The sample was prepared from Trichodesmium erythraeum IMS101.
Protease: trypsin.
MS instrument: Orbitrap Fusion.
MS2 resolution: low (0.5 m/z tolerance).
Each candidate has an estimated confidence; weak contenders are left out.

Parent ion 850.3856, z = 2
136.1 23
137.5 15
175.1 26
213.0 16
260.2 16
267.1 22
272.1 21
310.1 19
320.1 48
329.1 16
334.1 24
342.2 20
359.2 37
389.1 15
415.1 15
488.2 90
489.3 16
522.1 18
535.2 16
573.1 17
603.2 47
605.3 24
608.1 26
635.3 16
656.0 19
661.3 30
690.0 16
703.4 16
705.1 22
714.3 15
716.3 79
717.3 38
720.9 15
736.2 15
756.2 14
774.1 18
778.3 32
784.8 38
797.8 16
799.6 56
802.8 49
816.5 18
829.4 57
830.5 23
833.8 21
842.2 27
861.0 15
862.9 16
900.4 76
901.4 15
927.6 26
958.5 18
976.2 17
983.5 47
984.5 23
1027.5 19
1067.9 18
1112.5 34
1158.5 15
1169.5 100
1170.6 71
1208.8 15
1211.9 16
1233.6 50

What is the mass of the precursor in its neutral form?
Subtract 1.00728 from the m/z and multiply the result by 2: 1698.757 Da.

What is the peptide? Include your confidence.
GDFFGEM(ox)AILDESPR (99%)

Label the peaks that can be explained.
175.1 -> y1, 272.1 -> y2, 320.1 -> b3, 342.2 -> y3-NH3, 359.2 -> y3, 415.1 -> y7²⁺, 488.2 -> y4, 489.3 -> y4 M+1, 603.2 -> y5, 635.3 -> b6-H2O, 716.3 -> y6, 717.3 -> y6 M+1, 829.4 -> y7, 830.5 -> y7 M+1, 900.4 -> y8, 901.4 -> y8 M+1, 1158.5 -> y10-H2O, 1233.6 -> y11

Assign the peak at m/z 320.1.
The annotation at m/z 320.1 is b3, which stands for the first 3 residues (GDF), charge 1+.

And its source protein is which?
Cyclic nucleotide-binding protein (Tery_1037, Q117B5), residues 77 to 91.